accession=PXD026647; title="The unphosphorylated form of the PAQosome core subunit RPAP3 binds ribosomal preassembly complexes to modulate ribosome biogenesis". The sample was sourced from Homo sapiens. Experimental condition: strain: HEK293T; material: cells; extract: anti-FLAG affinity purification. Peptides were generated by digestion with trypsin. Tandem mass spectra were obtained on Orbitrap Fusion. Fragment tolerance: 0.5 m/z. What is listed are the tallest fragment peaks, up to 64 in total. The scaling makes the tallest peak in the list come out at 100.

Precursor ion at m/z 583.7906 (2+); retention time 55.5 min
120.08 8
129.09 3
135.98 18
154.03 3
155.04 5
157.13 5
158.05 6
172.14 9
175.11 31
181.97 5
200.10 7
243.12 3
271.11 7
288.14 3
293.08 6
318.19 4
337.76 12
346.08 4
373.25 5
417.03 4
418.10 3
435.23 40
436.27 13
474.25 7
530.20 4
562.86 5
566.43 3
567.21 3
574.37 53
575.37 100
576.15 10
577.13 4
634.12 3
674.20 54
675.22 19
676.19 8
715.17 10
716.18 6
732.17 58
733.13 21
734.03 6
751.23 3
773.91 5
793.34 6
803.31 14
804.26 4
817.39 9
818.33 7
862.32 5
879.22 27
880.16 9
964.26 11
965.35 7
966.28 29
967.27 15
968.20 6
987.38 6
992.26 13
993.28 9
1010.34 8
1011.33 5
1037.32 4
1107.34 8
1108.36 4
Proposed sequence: RMQNSDFLR - 0.99
Modified residues: none
Molecular formula: C48H79N17O15S
Monoisotopic mass: 1165.5662 Da
Mass error: +0.4 ppm
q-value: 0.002
Protein's organism: Homo sapiens
Precursor neutral mass: 1165.567 Da
Order taken from the database: M2-Q3, S5-D6, F7-L8
Explained peaks:
imm(F): 120.08
a1: 129.09
y1-H2O: 157.13
y1-NH3: 158.05
y1: 175.11
y3: 435.23
y3 13C: 436.27
b4: 530.20
precursor-H2O^2+: 574.37
b6-NH3: 715.17
b6-NH3 13C: 716.18
b6: 732.17
b6 13C: 733.13
y6: 751.23
y7 or b7: 879.22
a8: 964.26
b8: 992.26
b8 13C: 993.28
y8: 1010.34
y8 13C: 1011.33